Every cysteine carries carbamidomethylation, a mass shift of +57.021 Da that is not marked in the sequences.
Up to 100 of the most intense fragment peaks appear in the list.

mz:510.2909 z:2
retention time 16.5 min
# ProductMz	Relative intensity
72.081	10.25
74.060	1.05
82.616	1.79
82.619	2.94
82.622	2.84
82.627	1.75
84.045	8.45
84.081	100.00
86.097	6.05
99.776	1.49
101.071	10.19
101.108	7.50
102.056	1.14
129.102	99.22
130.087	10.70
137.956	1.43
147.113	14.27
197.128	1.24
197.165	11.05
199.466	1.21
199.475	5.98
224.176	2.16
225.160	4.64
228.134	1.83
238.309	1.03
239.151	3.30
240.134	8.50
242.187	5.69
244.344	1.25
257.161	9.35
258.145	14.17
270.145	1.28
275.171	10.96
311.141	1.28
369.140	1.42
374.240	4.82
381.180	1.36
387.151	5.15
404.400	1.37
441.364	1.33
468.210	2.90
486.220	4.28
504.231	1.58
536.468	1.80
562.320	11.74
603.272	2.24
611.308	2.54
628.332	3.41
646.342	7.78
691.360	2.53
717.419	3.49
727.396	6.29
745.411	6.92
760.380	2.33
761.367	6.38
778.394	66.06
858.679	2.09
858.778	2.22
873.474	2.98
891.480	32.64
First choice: KLSESTVQK [secure]
Mods: none
Formula: C43H78N12O16
Calculated mass: 1018.5659 Da
Mass error: +1.3 ppm
Bonds covered: 7 of 8
Precursor neutral mass: 1018.567 Da
Residues the ladder does not order: S5-T6
Marked peaks:
ion	m/z
y1+	147.113
y2+	275.171
y3+	374.240
y5+	562.320
y6+	691.360
y7+	778.394
y8+	891.480
b2+	242.187
b6+	646.342
b7+	745.411
b8+	873.474
y1-H2O+	129.102
y1-NH3+	130.087
y2-H2O+	257.161
y2-NH3+	258.145
y7-H2O+	760.380
y7-NH3+	761.367
b2-H2O+	224.176
b2-NH3+	225.160
b6-H2O+	628.332
b7-H2O+	727.396
a1+	101.108
a7+	717.419
internal-VQ	228.134
immonium V	72.081
immonium T	74.060
immonium E-H2O	84.045
immonium K-NH3	84.081
immonium L/I	86.097
immonium Q	101.071
immonium E	102.056

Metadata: Species: Schistosoma mansoni. Sample details: material: esophageal fragment; time: adult, 45 days after mouse infection. The proteins had been digested by trypsin.